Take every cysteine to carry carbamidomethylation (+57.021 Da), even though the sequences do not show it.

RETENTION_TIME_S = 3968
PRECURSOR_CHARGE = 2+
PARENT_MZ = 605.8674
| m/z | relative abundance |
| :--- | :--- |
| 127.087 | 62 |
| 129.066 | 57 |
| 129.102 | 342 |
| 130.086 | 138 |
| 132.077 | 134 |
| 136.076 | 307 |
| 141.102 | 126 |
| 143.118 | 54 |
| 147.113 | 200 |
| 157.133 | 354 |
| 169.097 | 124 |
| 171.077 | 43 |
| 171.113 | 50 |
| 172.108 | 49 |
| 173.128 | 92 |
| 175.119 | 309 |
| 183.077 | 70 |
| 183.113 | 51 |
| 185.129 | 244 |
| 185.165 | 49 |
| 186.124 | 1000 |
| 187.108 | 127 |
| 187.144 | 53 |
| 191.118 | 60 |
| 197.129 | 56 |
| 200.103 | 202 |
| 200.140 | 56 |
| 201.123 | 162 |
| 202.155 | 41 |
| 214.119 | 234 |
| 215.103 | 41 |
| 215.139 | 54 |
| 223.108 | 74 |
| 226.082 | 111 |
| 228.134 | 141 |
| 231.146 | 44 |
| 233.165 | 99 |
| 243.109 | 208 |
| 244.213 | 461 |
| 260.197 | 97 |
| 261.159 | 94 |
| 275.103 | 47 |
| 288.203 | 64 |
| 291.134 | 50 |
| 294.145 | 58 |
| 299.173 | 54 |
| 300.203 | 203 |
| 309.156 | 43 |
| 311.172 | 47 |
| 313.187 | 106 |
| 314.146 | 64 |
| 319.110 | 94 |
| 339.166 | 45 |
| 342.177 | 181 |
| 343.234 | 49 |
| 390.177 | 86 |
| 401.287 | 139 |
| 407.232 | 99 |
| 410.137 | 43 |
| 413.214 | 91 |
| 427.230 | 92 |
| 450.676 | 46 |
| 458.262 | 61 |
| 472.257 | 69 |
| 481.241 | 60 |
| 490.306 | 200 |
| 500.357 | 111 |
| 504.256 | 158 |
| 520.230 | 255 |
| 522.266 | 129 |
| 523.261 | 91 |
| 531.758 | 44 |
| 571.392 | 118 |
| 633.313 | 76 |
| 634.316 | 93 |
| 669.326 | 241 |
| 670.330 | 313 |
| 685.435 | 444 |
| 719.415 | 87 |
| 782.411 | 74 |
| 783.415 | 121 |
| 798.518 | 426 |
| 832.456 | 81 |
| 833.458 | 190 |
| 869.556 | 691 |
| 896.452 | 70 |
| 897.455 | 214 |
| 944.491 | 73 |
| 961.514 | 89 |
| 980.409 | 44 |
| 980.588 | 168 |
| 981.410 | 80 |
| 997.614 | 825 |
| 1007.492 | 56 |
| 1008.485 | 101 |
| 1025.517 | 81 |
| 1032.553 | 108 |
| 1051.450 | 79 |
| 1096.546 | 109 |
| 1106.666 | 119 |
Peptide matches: {"NVQALNAVLLR": "99%"}
Formula: C53H95N17O15
Monoisotopic mass: 1209.7194 Da
Precursor mass error: +0.7 ppm
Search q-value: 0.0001
Protein match: Ras guanine nucleotide exchange factor, putative (EHI_131260, C4LXJ2)
Observed mass: 1209.720 Da
Residues whose order the peaks leave open: N1-V2
Peak assignments:
175.119  y1
186.124  a2
214.119  b2
288.203  y2
299.173  VQA internal
342.177  b3
401.287  y3
413.214  b4
500.357  y4
571.392  y5
685.435  y6
798.518  y7
869.556  y8
980.588  y9-NH3
997.614  y9
Further peaks fit a co-eluting peptide: IAQNIFDM[+15.9949]LK, charge 2, m/z 604.82; its peaks: y1 147.113, b2 185.129, y2 260.197, b3 313.187, y3 407.232, b4 427.230, y5 669.326, y6 782.411, y7 896.452

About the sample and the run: The sample material stems from Entamoeba histolytica HM-1:IMSS. Enzyme used for proteolysis: trypsin. Instrument for these spectra: Orbitrap Fusion Lumos.